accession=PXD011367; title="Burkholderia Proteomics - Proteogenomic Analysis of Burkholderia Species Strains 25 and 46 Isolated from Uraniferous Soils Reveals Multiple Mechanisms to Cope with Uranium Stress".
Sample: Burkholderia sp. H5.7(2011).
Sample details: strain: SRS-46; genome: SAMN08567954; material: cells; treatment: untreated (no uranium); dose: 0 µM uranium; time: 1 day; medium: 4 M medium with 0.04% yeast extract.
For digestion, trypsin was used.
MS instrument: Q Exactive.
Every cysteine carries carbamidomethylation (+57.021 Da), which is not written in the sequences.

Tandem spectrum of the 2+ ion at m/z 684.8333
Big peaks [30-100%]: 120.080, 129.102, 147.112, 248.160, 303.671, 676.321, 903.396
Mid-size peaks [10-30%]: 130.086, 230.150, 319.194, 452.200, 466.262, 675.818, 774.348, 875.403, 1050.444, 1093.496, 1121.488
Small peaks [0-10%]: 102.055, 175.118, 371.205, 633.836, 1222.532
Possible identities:
#1 RVDTCAAEFATK | 99%
Chemical formula: C57H93N17O20S
Calculated monoisotopic mass: 1367.6503 Da
Precursor error: +1.2 ppm
Intensity explained: 92%
Precursor neutral mass: 1367.652 Da
Peaks accounted for:
102.055	E immonium
120.080	F immonium
129.102	y1-H2O+
130.086	y1-NH3+
147.112	y1+
230.150	y2-H2O+
248.160	y2+
319.194	y3+
371.205	b3+
452.200	b8++
466.262	y4+
675.818	parent-H2O++
676.321	parent-NH3++
774.348	b7+
875.403	a8+
903.396	b8+
1050.444	b9+
1093.496	a10+
1121.488	b10+
1222.532	b11+